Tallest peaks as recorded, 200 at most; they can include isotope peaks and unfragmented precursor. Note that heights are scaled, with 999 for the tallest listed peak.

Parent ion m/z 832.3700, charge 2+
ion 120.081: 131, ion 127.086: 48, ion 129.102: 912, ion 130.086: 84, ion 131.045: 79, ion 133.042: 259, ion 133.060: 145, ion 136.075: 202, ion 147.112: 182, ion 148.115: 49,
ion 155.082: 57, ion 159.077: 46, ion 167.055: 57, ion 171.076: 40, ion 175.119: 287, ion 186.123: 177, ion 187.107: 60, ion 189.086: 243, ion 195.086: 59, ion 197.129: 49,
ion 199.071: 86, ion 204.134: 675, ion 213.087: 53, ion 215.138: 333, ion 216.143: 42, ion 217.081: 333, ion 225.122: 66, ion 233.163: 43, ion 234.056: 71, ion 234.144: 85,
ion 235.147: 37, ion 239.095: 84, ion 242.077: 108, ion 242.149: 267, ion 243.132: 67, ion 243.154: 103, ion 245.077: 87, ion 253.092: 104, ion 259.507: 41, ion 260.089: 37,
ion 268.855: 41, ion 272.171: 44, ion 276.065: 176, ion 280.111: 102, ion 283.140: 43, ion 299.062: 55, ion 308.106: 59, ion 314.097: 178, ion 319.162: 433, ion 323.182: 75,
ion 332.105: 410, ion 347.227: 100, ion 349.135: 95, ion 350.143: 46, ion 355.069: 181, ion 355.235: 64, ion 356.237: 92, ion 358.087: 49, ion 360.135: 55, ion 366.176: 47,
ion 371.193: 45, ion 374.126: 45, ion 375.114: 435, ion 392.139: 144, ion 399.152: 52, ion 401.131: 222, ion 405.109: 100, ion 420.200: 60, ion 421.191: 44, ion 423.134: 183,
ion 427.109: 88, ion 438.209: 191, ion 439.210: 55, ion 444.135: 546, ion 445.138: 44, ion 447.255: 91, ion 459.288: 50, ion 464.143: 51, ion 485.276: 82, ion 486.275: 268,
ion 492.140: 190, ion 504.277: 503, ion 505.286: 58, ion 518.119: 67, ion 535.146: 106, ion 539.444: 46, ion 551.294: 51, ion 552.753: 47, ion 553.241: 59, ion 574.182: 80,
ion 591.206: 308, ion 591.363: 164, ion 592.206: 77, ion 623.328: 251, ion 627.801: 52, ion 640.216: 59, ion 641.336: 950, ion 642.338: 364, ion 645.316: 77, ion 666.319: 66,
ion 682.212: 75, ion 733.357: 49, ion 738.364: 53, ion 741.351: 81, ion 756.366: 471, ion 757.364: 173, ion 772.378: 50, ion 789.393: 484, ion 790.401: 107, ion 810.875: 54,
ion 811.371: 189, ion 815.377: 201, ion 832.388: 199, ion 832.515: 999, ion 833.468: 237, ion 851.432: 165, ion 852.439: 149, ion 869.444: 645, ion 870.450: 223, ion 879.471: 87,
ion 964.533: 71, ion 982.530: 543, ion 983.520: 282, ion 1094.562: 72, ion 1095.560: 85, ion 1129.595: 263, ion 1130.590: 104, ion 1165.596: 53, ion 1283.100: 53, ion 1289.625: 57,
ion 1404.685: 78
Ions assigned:
imm. F 120.081
y1-H2O 129.102
y1-NH3 130.086
b1 131.045
imm. C(cam) 133.042
y1 147.112
y1 isotope 148.115
y2-H2O 186.123
y2-NH3 187.107
y2 204.134
b2-H2O 242.077
b2 260.089
y3 319.162
int. HGK 323.182
int. LDH 366.176
b3 375.114
int. EDC(+57.02) 405.109
int. C(+57.02)FI 421.191
int. DC(+57.02)F 423.134
int. DHGK 438.209
int. DHGK isotope 439.210
y4 447.255
y5 504.277
b4 535.146
y6-H2O 623.328
y6 641.336
y6 isotope 642.338
y11++ 645.316
b5 682.212
y7 756.366
y7 isotope 757.364
y8-H2O 851.432
y8-H2O isotope 852.439
y8 869.444
y8 isotope 870.450
y9 982.530
y10 1129.595
y10 isotope 1130.590
y11 1289.625
First choice: (+43.01)-SEDC(+57.02)FILDHGKDGK (prob. 99%)
Modified residues: carbamylation on the N-terminus and carbamidomethylation on C4; Share of listed intensity explained: 45%; Bond coverage: 13 of 13; Taxon: Homo sapiens; Neutral mass: 1662.725 Da; Order taken from the database: none

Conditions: The analysed material came from Homo sapiens. Sample conditions: material: lung tissue; clinical group: adjacent non-tumor lung; method: label-free LC-MS/MS, Q Exactive, basic reversed-phase fractionation; fraction: bRPLC fraction 01. The peptides come from proteins digested with trypsin. Precursors were fragmented using HCD.